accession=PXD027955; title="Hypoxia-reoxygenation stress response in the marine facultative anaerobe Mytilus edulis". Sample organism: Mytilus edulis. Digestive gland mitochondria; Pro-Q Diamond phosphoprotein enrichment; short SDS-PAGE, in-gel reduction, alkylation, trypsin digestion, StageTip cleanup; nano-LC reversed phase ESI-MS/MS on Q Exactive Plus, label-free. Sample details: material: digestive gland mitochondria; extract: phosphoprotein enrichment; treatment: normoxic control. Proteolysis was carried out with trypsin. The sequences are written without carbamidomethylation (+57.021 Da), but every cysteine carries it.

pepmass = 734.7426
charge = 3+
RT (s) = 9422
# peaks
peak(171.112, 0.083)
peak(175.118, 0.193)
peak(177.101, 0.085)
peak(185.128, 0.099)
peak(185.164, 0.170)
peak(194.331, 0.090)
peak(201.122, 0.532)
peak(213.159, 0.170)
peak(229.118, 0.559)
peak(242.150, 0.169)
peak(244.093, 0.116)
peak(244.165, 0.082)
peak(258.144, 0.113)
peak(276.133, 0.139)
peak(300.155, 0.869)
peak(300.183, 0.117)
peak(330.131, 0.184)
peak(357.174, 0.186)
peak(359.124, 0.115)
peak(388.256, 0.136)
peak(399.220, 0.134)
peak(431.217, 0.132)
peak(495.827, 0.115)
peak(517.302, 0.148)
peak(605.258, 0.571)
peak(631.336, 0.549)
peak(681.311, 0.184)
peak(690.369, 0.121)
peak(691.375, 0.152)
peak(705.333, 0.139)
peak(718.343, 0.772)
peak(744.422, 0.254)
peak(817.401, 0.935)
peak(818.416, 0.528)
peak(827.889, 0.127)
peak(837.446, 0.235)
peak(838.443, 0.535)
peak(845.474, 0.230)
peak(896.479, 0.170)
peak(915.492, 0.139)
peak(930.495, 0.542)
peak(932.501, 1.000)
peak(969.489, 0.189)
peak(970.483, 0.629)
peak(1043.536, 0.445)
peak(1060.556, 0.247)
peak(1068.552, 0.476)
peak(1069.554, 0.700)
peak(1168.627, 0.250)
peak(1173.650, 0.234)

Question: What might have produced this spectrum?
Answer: AGFEEAIVIVLQSTLNEIQK
Conf.: 0.99

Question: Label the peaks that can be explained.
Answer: y3 at 388.256 | y4 at 517.302 | y5 at 631.336 | y6 at 744.422 | y7 at 845.474 | y8 at 932.501 | y9 at 1060.556 | y10 at 1173.650 | b3 at 276.133 | b6 at 605.258 | b7 at 718.343 | b8 at 817.401 | b9 at 930.495 | y2-NH3 at 258.144 | y8-NH3 at 915.492 | y9-NH3 at 1043.536 | int AI at 185.128 | int IV-CO at 185.164 | int IV at 213.159 | int LQ at 242.150 | int NE at 244.093 | int EEA at 330.131 | int LNE at 357.174

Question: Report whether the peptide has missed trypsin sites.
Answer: No missed cleavages.

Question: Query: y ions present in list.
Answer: y3, y4, y5, y6, y7, y8, y9 and y10.

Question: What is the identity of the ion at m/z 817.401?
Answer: The signal at m/z 817.401 is annotated b8: the first 8 residues (AGFEEAIV), charge 1+.